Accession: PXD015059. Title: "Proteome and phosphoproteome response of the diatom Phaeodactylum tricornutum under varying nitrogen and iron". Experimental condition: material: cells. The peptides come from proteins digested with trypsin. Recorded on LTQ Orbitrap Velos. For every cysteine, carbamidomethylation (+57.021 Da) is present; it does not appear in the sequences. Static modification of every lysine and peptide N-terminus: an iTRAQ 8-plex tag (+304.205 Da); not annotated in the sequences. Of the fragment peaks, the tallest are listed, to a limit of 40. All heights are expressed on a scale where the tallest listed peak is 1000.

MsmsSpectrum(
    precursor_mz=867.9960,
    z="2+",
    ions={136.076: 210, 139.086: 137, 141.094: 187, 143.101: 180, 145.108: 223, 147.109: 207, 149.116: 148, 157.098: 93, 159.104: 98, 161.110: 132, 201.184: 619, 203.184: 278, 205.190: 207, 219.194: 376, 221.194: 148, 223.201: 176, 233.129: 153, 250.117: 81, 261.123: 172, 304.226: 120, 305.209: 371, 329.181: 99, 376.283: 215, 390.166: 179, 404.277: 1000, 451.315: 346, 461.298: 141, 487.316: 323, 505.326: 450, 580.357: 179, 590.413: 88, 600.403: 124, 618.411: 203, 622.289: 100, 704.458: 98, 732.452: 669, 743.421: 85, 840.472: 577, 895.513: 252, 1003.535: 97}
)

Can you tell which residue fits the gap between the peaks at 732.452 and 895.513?
The step is 163.061; tyrosine (Y) has residue mass 163.063 and matches it.

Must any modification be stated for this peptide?
No, nothing to report.

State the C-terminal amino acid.
Lysine (K).

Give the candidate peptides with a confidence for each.
VTINYPYEK
Reliability: 99%

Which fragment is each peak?
136.076 imm. Y, 233.129 internal YP-CO, 261.123 internal YP, 305.209 cleaved tag, 329.181 internal TIN, 376.283 a1, 390.166 internal PYE, 404.277 b1, 451.315 y1, 487.316 b2-H2O, 505.326 b2, 580.357 y2, 590.413 a3, 600.403 b3-H2O, 618.411 b3, 704.458 a4, 732.452 b4, 743.421 y3, 840.472 y4, 895.513 b5, 1003.535 y5

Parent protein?
4Fe-4S ferredoxin-type domain-containing protein (PTTT1_LOCUS18381, A0A8J9X1R0), residues 33 to 41.

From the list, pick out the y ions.
y1, y2, y3, y4 and y5.

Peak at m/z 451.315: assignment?
m/z 451.315 represents y1, namely the last residue (K), charge 1+.

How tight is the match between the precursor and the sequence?
The mass error is -2.2 ppm, as the calculated m/z is 867.9979.